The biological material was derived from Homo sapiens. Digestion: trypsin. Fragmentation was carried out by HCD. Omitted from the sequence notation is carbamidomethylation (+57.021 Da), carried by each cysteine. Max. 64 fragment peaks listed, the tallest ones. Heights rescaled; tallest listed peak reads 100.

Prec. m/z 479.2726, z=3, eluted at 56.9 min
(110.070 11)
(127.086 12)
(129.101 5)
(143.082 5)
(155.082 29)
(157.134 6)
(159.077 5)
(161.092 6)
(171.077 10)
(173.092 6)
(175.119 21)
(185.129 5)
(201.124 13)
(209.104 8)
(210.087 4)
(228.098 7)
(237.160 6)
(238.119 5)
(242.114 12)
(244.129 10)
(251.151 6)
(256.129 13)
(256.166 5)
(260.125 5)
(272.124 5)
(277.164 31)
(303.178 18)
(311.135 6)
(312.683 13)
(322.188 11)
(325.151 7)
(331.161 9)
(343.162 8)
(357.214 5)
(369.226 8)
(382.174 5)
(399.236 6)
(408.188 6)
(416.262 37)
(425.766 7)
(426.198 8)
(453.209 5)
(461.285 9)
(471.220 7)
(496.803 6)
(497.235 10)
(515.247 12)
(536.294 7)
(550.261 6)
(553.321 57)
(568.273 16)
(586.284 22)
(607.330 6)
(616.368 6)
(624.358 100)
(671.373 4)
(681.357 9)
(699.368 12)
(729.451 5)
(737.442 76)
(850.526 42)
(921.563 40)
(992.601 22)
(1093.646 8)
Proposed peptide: PGTSTAALLAHLQR - 0.99
PTMs: none | Precursor error: +1.2 ppm | Matched intensity: 89% | Cleavages seen: 12 of 13 | Species: Homo sapiens | Neutral mass: 1434.796 Da | Order taken from the database: P1-G2
Interpreted peaks: [(175.119, "y(1)"), (303.178, "y(2)"), (416.262, "y(3)"), (553.321, "y(4)"), (277.164, "y(4)^2"), (624.358, "y(5)"), (312.683, "y(5)^2"), (737.442, "y(6)"), (369.226, "y(6)^2"), (850.526, "y(7)"), (425.766, "y(7)^2"), (921.563, "y(8)"), (461.285, "y(8)^2"), (992.601, "y(9)"), (496.803, "y(9)^2"), (1093.646, "y(10)"), (155.082, "b(2)"), (256.129, "b(3)"), (343.162, "b(4)"), (515.247, "b(6)"), (586.284, "b(7)"), (699.368, "b(8)"), (399.236, "y(3)-NH3"), (536.294, "y(4)-NH3"), (607.330, "y(5)-NH3"), (238.119, "b(3)-H2O"), (325.151, "b(4)-H2O"), (426.198, "b(5)-H2O"), (497.235, "b(6)-H2O"), (568.273, "b(7)-H2O"), (681.357, "b(8)-H2O"), (127.086, "a(2)"), (671.373, "a(8)"), (143.082, "int AA"), (157.134, "int AL-CO"), (159.077, "int GT"), (173.092, "int TA"), (185.129, "int AL"), (209.104, "int AH"), (242.114, "int STA-H2O"), (244.129, "int TAA"), (251.151, "int HL"), (256.166, "int AAL"), (260.125, "int STA"), (322.188, "int LAH"), (331.161, "int STAA"), (357.214, "int TAAL"), (110.070, "immonium H")]